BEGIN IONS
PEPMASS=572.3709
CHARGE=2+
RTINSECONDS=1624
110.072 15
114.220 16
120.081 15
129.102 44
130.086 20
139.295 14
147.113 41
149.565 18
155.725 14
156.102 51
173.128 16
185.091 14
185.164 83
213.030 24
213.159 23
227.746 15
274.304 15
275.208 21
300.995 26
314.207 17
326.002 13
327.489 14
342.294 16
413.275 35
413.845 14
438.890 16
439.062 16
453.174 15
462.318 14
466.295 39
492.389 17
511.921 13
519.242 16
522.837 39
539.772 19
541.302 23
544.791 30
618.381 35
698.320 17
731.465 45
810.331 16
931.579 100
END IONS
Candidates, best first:
* VIK[Lactyl]IETIKK (medium, 75%)
Fragment assignments: 129.102 y1-H2O; 130.086 y1-NH3; 147.113 y1; 185.164 a2; 213.159 b2; 275.208 y2; 314.207 int. IK[Lactyl]; 413.275 b3; 466.295 y7++; 522.837 y8++; 618.381 y5; 731.465 y6; 931.579 y7

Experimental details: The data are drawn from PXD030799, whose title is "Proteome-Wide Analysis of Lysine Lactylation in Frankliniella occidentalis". Sample species: Frankliniella sp. BIOUG14947-G11. Conditions of this sample: material: whole insect; extract: anti-lactyllysine immunoaffinity enrichment. Proteins were subjected to digestion with trypsin. Mass spectrometer: Q Exactive HF. Fragmentation method: HCD.